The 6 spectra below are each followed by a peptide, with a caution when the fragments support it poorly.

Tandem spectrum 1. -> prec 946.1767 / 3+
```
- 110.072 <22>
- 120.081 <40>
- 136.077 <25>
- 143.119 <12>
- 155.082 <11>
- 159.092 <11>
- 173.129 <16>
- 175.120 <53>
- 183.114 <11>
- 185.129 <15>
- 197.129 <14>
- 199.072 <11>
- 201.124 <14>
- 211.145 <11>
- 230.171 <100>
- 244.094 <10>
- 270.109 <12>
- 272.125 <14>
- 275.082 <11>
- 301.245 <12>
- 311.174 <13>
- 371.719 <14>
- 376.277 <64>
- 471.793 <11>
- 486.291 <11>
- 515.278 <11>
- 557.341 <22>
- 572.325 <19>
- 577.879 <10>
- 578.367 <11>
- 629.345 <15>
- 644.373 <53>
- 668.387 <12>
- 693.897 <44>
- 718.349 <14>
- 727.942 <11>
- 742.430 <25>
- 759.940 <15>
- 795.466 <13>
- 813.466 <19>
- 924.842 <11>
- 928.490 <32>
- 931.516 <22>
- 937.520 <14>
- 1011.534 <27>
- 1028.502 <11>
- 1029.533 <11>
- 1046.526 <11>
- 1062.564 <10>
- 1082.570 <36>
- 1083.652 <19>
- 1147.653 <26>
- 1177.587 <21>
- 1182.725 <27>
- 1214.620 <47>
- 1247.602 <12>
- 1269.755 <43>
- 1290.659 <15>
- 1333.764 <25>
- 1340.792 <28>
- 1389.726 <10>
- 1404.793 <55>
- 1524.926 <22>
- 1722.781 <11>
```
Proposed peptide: (tmt)-GVADGLADTAGGITVIDM(ox)SSISPIATR selected as M+3
Probability correct: 0.90
Marked peaks: 175.120 is y1+, 230.171 is tag ion, 244.094 is int ADG, 557.341 is y5+, 572.325 is b4+, 629.345 is b5+, 644.373 is y6+, 742.430 is b6+, 795.466 is b7-H2O+, 813.466 is b7+, 928.490 is b8+, 931.516 is y9+, 1011.534 is b9-H2O+, 1029.533 is b9+, 1046.526 is y21++, 1082.570 is b10-H2O+, 1214.620 is b12+

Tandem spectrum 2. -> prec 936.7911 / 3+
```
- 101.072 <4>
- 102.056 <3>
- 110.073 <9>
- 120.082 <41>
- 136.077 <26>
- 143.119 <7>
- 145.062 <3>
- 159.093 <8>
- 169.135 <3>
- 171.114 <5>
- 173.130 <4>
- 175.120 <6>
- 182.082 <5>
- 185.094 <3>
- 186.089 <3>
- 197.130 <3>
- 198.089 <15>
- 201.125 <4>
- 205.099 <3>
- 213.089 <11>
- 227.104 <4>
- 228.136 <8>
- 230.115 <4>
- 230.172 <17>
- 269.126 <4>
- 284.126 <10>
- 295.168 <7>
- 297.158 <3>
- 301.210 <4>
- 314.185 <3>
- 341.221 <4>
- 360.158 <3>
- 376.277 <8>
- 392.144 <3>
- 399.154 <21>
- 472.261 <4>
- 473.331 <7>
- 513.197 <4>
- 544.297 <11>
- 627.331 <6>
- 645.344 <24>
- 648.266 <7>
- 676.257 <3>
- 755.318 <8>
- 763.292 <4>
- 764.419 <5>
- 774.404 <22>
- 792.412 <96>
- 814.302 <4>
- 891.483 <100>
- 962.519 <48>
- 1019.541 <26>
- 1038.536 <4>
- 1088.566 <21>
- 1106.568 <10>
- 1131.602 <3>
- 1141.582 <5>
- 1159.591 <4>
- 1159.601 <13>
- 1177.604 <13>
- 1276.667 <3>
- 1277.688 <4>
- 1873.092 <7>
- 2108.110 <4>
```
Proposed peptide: (tmt)-AGADTFVAGSAVFGAPDADGGYSSILY
Probability correct: 0.90
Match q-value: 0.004
Marked peaks: 120.082 is imm. F, 136.077 is imm. Y, 143.119 is int VA-CO, 145.062 is int GS, 171.114 is int VA, 173.130 is int SI-CO, 182.082 is y1+, 185.094 is int PD-CO, 201.125 is int SI, 205.099 is int FG, 213.089 is int PD, 228.136 is int VAG, 230.172 is tag ion, 284.126 is int APD, 295.168 is y2+, 301.210 is b1+, 399.154 is int PDAD, 513.197 is int PDADGG, 544.297 is b4+, 627.331 is b5-H2O+, 645.344 is b5+, 764.419 is a6+, 774.404 is b6-H2O+, 792.412 is b6+, 891.483 is b7+, 962.519 is b8+, 1019.541 is b9+, 1088.566 is b10-H2O+, 1106.568 is b10+, 1159.591 is b11-H2O+, 1177.604 is b11+, 1276.667 is b12+

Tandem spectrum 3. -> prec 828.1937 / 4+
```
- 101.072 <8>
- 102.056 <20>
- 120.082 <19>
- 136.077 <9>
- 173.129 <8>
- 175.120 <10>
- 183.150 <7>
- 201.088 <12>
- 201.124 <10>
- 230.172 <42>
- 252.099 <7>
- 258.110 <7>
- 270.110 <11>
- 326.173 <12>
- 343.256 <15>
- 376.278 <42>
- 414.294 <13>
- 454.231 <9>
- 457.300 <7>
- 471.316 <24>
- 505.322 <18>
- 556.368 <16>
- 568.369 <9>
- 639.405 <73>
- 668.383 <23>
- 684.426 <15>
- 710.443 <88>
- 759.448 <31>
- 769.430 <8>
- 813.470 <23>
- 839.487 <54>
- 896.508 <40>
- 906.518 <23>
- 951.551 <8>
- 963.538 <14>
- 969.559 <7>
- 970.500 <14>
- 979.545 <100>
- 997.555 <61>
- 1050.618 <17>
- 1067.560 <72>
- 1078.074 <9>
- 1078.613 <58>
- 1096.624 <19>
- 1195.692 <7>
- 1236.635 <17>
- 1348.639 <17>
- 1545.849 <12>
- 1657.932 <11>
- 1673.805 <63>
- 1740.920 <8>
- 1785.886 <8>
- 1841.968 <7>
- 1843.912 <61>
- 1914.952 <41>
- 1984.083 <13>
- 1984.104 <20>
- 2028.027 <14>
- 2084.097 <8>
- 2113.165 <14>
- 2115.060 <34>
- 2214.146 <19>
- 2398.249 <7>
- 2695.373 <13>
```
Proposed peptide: (tmt)-LAGPAAEGTVVSLAGLPLDQMPGGSTYEK(tmt) plus a sodium ion in place of a proton (+21.982 Da), site not determined
Probability correct: 0.90
Marked peaks: 101.072 is imm. Q, 102.056 is imm. E, 136.077 is imm. Y, 173.129 is int TV-CO, 201.088 is int AE, 201.124 is int TV, 230.172 is tag ion, 258.110 is int AEG, 343.256 is b1+, 376.278 is y1+, 414.294 is b2+, 471.316 is b3+, 505.322 is y2+, 568.369 is b4+, 639.405 is b5+, 668.383 is y3+, 710.443 is b6+, 769.430 is y4+, 839.487 is b7+, 896.508 is b8+, 969.559 is a9+, 970.500 is y7+, 979.545 is b9-H2O+, 997.555 is b9+, 1067.560 is y8+, 1078.613 is b10-H2O+, 1096.624 is b10+, 1195.692 is b11+, 1673.805 is y13+, 1843.912 is y15+, 1914.952 is y16+, 1984.083 is b19+, 2028.027 is y17+, 2115.060 is y18+, 2214.146 is y19+

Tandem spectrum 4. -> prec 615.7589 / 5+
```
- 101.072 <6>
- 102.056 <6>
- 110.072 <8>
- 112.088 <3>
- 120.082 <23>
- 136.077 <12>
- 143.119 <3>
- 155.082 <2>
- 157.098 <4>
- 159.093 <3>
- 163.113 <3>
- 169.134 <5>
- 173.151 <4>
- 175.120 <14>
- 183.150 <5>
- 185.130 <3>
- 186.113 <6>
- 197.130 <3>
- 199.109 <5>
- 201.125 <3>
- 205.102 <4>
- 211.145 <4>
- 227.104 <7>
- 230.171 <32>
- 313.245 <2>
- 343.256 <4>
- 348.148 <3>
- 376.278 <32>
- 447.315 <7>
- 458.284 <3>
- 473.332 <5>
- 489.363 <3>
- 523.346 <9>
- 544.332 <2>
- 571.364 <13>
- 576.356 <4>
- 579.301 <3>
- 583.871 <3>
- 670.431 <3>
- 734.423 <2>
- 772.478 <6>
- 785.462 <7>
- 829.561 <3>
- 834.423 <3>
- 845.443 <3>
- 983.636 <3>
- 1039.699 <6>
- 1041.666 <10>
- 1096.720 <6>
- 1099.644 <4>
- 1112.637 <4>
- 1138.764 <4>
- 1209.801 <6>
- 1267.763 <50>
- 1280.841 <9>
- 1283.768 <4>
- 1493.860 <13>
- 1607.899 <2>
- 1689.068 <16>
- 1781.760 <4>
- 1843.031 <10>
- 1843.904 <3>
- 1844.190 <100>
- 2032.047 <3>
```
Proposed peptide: TMADK(tmt)PIILALANPEPEIRPEVAK(tmt)
Probability correct: 0.90
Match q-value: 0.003
Marked peaks: 102.056 is imm. E, 112.088 is imm. R-NH3, 205.102 is a2+, 230.171 is tag ion, 376.278 is y1+, 447.315 is y2+, 544.332 is int ADK(tmt), 772.478 is y5+, 1041.666 is y7+, 1099.644 is b8+, 1267.763 is y9+, 1283.768 is b10+, 1493.860 is y11+, 1607.899 is y12+

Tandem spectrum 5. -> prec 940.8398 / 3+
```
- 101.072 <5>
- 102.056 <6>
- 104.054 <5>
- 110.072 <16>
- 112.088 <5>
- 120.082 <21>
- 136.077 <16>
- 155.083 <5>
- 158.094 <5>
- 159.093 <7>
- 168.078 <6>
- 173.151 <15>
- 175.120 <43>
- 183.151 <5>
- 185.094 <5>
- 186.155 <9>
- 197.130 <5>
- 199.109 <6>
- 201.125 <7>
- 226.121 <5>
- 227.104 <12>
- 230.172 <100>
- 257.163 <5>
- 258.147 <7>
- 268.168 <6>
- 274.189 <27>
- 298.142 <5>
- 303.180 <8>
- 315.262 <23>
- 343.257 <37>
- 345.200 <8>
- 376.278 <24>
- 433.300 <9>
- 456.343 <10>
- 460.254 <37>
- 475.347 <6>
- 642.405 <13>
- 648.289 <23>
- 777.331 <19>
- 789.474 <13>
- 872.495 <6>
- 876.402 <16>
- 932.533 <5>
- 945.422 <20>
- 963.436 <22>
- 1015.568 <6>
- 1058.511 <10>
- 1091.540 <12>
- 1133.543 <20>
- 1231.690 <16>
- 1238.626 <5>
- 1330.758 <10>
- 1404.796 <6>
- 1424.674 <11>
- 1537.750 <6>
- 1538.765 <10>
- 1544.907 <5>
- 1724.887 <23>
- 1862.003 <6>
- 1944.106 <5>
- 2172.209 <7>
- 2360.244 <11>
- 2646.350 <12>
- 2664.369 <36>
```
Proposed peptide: (tmt)-DGMDEVSLGAATLVGELK(tmt)DGEVR selected as M+1
Probability correct: 0.90
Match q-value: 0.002
Marked peaks: 102.056 is imm. E, 104.054 is imm. M, 112.088 is imm. R-NH3, 158.094 is y1-NH3+, 175.120 is y1+, 230.172 is tag ion, 257.163 is y2-NH3+, 258.147 is int SLG, 274.189 is y2+, 345.200 is b1+, 460.254 is y4+, 648.289 is b4+, 777.331 is b5+, 872.495 is y15++, 876.402 is b6+, 932.533 is y6+, 945.422 is b7-H2O+, 963.436 is b7+, 1058.511 is b8-H2O+, 1133.543 is b9+, 1231.690 is y9+, 1330.758 is y10+, 1544.907 is y12+, 1944.106 is y17+, 2172.209 is y19+, 2360.244 is b19+

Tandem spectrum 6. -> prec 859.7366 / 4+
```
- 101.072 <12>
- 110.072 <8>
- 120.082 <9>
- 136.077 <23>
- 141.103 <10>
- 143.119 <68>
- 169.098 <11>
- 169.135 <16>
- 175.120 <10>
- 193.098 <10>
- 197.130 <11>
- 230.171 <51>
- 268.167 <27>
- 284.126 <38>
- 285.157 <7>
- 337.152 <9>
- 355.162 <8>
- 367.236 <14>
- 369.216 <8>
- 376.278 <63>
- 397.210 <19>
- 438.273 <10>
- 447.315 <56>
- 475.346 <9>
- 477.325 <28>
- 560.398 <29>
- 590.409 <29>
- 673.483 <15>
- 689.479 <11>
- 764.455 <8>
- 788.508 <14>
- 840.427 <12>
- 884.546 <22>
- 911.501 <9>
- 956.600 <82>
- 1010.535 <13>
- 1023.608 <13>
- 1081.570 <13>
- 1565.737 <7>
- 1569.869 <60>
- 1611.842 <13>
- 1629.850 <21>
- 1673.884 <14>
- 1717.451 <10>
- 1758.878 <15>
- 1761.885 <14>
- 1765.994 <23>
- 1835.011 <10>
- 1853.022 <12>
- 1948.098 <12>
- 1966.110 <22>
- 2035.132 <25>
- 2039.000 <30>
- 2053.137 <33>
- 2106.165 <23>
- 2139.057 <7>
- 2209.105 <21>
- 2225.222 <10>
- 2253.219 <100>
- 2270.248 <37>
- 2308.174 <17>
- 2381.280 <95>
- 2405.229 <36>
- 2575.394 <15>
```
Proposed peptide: (tmt)-DVAMH(cam)VAAMK(tmt)PVSLSAEQVPADLIAK(tmt)
Probability correct: 0.65
Other possibilities: (tmt)-DVAM(cam)HVAAMK(tmt)PVSLSAEQVPADLIAK(tmt) (0.05)
Same sequence; the site is what is uncertain.
Marked peaks (top candidate): 101.072 is imm. Q, 110.072 is imm. H, 141.103 is int PA-CO, 169.098 is int PA, 169.135 is int PV-CO, 197.130 is int PV, 230.171 is tag ion, 268.167 is int VPA, 284.126 is int PAD, 376.278 is y1+, 397.210 is int PADL, 447.315 is y2+, 560.398 is y3+, 673.483 is y4+, 788.508 is y5+, 840.427 is b5+, 956.600 is y7+, 1010.535 is b7+, 1081.570 is b8+, 1569.869 is b10+, 1765.994 is b12+, 1835.011 is b13-H2O+, 1853.022 is b13+, 1948.098 is b14-H2O+, 1966.110 is b14+, 2035.132 is b15-H2O+, 2053.137 is b15+, 2106.165 is b16-H2O+, 2225.222 is a17+, 2253.219 is b17+, 2381.280 is b18+

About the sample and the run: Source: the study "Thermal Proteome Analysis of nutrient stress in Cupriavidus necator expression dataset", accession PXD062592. The sample was sourced from Cupriavidus necator H16. The study examines how Cupriavidus necator H16 responds to nitrogen limitation, which induces PHA bioplastic production. Cells were grown 48 h in minimal gluconate medium with full or limited ammonium. They were compared by expression proteomics and by TMT-labelled thermal proteome profiling of intact cells across a heat gradient. The enzyme used for digestion was trypsin. Spectra from Q Exactive. The software merged each recognised isotope cluster into one peak at charge 1.